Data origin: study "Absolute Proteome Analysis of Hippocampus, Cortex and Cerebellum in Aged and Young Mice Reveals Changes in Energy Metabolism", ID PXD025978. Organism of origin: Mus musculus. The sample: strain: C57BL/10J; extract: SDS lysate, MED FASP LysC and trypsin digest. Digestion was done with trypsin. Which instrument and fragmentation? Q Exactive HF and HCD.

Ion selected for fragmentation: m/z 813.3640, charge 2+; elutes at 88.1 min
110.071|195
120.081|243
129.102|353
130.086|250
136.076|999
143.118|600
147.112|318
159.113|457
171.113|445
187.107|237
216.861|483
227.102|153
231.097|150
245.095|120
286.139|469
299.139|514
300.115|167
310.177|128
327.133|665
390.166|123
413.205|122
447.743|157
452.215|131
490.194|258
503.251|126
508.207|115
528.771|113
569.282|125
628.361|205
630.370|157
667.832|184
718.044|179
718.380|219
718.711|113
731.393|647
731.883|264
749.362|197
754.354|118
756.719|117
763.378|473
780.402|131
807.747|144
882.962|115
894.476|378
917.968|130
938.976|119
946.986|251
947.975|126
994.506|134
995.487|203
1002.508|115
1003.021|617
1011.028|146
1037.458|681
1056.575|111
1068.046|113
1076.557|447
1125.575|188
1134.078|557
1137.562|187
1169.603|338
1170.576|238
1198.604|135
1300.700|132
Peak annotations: y1 +K = 147.112; y4 +ECE = 508.207; y9 = 1037.458; b2 +YY = 327.133; b3 +Y = 490.194; y1-H2O = 129.102; y1-NH3 = 130.086; a2 = 299.139; imm. F = 120.081; imm. Y = 136.076
Suggested sequence: YYYVPADFVECEK
Certainty: secure
Chemical formula: C77H104N14O23S
Theoretical neutral mass: 1624.7119 Da
Explained intensity: 26%
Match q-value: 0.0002
Protein: Phosphorylase b kinase regulatory subunit beta (Phkb, Q7TSH2)
Residues: 401-413
Organism: Mus musculus
Neutral mass: 1624.713 Da
Order not shown by the fragments: P5-V9, E10-E12